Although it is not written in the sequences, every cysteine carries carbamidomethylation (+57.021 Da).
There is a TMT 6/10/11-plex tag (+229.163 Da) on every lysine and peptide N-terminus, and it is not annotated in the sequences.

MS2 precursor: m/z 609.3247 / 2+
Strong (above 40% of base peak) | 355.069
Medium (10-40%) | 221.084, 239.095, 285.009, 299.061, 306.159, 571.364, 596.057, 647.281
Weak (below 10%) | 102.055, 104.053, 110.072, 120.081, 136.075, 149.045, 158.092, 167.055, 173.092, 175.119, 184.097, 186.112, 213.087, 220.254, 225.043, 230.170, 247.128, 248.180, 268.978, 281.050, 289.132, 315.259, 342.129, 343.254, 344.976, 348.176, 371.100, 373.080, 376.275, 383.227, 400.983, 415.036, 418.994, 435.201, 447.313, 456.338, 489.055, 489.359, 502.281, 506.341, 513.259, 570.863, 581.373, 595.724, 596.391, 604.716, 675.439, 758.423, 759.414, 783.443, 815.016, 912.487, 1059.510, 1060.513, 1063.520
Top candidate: ILDPDEMR 0.99
Modified residues: only the fixed ones; Monoisotopic mass: 1216.6325 Da; Share of listed intensity explained: 27%; Taxon: Oceanidesulfovibrio marinus; Peptide ends: one end was not made by the enzyme
Annotation:
175.12 → y1
306.16 → y2
435.20 → y3
647.28 → y5
343.25 → b1
456.34 → b2
571.36 → b3
783.44 → b5
912.49 → b6
158.09 → y1-NH3
289.13 → y2-NH3
315.26 → a1
342.13 → PDE internal
102.06 → imm(E)
104.05 → imm(M)
230.17 → cleaved tag

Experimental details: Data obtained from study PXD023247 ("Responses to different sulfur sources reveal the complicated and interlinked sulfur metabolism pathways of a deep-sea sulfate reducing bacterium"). Organism: Oceanidesulfovibrio marinus. Sample conditions: run type: fraction series; strain: CS1; material: cells. Digestion protease: trypsin. Fragment spectra were generated by HCD and measured on Q Exactive Plus.